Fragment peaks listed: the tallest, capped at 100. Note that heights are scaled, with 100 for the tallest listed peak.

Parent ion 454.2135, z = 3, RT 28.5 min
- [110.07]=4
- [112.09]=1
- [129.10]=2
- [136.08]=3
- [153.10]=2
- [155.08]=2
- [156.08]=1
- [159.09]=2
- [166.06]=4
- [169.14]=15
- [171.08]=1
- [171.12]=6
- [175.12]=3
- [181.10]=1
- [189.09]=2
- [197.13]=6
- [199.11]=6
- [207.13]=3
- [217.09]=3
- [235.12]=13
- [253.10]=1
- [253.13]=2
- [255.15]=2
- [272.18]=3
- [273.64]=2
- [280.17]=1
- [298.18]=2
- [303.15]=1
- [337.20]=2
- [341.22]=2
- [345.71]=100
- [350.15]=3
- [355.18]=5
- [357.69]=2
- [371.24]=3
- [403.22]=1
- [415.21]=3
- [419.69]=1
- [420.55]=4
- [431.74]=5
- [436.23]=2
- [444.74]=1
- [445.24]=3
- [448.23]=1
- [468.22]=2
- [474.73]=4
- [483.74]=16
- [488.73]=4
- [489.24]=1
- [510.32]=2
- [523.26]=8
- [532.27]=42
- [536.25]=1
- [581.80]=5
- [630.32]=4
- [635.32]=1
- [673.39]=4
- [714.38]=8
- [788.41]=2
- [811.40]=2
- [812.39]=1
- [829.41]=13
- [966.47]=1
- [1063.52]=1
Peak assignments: 110.07 -> imm H | 159.09 -> imm W
Proposed peptide: THMSAWNTGNNK
How sure: about even
Observed mass: 1359.619 Da

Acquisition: Recorded for this sample: material: bacterial cells; medium: meat simulation medium; time: exponential growth phase. The proteins underwent trypsin digestion. How were the spectra acquired? On Q Exactive HF-X, using HCD.